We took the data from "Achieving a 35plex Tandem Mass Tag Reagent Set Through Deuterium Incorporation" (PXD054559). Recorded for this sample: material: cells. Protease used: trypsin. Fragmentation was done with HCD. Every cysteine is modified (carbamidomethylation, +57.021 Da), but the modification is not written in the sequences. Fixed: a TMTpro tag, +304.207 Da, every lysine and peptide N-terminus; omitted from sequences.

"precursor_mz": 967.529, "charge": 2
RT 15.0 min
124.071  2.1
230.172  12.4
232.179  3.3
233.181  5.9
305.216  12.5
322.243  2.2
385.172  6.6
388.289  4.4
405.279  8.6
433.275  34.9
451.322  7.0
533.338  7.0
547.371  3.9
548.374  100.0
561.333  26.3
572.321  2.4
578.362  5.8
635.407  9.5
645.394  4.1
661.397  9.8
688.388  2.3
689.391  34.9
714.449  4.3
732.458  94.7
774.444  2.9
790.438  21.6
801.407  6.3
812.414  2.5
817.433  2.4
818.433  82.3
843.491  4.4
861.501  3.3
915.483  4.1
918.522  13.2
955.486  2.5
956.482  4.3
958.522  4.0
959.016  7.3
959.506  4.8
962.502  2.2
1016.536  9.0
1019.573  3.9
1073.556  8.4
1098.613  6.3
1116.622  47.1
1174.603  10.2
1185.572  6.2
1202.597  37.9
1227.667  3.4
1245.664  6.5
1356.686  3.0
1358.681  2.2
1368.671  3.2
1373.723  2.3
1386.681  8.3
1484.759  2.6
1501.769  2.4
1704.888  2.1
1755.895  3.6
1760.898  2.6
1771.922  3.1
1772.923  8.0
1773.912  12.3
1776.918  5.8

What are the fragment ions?
451.322,y1 +K
548.374,y2 +P
635.407,y3 +S
732.458,y4 +P
861.501,y5 +E
918.522,y6 +G
1019.573,y7 +T
1116.622,y8 +P
1245.664,y9 +E
1373.723,y10 +Q
1501.769,y11 +Q
433.275,b1 +Q
561.333,b2 +Q
689.391,b3 +Q
818.433,b4 +E
915.483,b5 +P
1016.536,b6 +T
1073.556,b7 +G
1202.597,b8 +E
1386.681,b10 +PS
714.449,y4-H2O
843.491,y5-H2O
1098.613,y8-H2O
1227.667,y9-H2O
1356.686,y10-NH3
1484.759,y11-NH3
801.407,b4-NH3
1185.572,b8-NH3
1368.671,b10-H2O
405.279,a1
533.338,a2
661.397,a3
790.438,a4
1174.603,a8
1358.681,a10
958.522,p-H2O++
959.016,p-NH3++
385.172,internal EPTG
305.216,whole tag

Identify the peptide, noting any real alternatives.
QQQEPTGEPSPK - confident

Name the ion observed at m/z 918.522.
m/z 918.522 is assigned as y6, that is, the last 6 residues (GEPSPK), charge 1+.

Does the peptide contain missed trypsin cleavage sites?
Zero missed sites.

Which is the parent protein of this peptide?
High mobility group protein HMGI-C (HMGA2, P52926), residues 35 to 46.